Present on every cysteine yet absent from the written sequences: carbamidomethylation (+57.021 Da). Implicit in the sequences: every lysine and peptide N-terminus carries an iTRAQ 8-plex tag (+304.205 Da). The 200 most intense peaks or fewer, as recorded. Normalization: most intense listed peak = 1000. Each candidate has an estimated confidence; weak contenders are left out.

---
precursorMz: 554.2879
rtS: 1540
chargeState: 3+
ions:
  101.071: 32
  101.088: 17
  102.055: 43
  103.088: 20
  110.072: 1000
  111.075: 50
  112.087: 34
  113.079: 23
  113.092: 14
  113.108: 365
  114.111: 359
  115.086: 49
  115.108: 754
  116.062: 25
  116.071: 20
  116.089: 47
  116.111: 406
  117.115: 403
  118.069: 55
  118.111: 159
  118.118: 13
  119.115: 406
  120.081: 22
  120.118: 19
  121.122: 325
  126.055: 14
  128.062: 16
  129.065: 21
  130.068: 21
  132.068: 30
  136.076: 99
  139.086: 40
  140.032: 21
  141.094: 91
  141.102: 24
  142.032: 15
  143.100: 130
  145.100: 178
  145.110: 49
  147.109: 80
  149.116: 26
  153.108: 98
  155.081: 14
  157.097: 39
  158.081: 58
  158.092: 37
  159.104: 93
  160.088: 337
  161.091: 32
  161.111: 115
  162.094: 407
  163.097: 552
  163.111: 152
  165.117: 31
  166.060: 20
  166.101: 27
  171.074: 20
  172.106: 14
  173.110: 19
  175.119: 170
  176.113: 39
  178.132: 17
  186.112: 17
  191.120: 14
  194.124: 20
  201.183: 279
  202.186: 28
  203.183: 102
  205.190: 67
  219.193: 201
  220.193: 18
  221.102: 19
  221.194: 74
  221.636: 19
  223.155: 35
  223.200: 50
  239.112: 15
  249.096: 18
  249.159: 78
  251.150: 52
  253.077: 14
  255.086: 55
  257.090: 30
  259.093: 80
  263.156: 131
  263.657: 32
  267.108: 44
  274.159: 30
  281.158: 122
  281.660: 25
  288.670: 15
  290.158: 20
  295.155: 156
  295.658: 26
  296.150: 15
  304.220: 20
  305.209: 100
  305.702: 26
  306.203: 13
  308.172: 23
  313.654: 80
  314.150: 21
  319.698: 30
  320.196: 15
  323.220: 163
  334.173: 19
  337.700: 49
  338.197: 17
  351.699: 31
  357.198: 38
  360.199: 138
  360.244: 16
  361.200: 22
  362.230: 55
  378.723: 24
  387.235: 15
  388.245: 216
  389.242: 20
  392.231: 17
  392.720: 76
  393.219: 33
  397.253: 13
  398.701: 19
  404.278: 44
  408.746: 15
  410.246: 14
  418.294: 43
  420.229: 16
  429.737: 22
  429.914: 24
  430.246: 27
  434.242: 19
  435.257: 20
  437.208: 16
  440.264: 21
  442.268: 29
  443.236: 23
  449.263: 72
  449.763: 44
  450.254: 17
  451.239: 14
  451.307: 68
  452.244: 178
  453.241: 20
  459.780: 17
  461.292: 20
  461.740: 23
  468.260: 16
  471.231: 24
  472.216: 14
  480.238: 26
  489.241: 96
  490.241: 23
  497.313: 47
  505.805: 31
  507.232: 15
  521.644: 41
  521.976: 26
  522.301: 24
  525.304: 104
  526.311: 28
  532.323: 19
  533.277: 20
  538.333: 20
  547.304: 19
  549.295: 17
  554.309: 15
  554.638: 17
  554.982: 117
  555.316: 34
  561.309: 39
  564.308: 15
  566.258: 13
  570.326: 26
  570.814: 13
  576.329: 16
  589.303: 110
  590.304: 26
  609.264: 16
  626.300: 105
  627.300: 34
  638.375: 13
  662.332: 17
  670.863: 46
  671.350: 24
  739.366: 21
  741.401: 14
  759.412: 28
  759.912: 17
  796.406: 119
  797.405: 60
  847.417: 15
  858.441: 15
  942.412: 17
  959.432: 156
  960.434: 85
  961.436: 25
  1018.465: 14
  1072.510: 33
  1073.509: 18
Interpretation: M(ox)HLYGLHEGQR
Chance of being right: 99%
Bond coverage: 9 of 10 | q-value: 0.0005 | Species: Homo sapiens | Measured neutral mass: 1659.842 Da | Order not shown by the fragments: G9-Q10
Fragment annotation: immonium H at 110.072, reporter at 115.108, reporter at 116.111, reporter at 119.115, reporter at 117.115, reporter at 113.108, reporter at 114.111, reporter at 121.122, b1 at 452.244, y1 at 175.119, reporter at 118.111, b2^2 at 295.155, y3 at 360.199, y7 at 796.406, b2 at 589.303, y5 at 626.300, immonium Y at 136.076, y4 at 489.241, y5^2 at 313.654, y7 iso1 at 797.405, immonium H iso1 at 111.075, immonium E at 102.055, a2 at 561.309, y1-NH3 at 158.092, immonium R-NH3 at 112.087, y5 iso1 at 627.300, immonium Q at 101.071, b3^2 at 351.699, b2^2 iso1 at 295.658, y8^2 at 480.238, b2 iso1 at 590.304, y4-H2O at 471.231, internal GLH at 308.172, y4 iso1 at 490.241, b5^2 at 461.740, y3 iso1 at 361.200, reporter at 120.118, y4-NH3 at 472.216, reporter at 118.118

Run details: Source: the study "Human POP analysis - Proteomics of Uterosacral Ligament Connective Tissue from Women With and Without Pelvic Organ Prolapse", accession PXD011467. Species of origin: Homo sapiens. Conditions of this sample: material: uterosacral ligament connective tissue. Protein cleavage by trypsin. The data come from Q Exactive.